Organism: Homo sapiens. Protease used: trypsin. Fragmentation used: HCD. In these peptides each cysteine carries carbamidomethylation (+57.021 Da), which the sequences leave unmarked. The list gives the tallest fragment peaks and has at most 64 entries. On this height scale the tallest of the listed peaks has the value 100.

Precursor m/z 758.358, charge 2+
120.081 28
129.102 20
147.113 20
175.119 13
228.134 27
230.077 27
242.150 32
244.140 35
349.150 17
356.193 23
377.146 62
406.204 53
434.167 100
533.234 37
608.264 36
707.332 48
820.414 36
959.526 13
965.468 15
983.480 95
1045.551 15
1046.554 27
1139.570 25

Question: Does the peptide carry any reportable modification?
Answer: Yes. Reportable: carbamylation on the N-terminus.

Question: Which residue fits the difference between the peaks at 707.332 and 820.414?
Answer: Gap 113.082: leucine or isoleucine (L/I), residue mass 113.084.

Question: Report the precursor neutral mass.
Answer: First m/z − 1.00728, then × 2: 1514.701 Da.

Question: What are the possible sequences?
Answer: (carb)-GEFGVYLVSDGSSR 99%

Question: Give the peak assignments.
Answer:
ion	m/z
y1	175.119
y4	406.204
y6	608.264
y7	707.332
y8	820.414
y9	983.480
y11	1139.570
b2	230.077
b3	377.146
b4	434.167
b5	533.234
y2-18	244.140
y9-18	965.468
a3	349.150
imm(F)	120.081

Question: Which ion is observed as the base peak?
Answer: The ion b4 accounts for m/z 434.167: the first 4 residues (GEFG), charge 1+.

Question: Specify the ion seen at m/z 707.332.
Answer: That peak, m/z 707.332, is y7: the last 7 residues (VSDGSSR), charge 1+.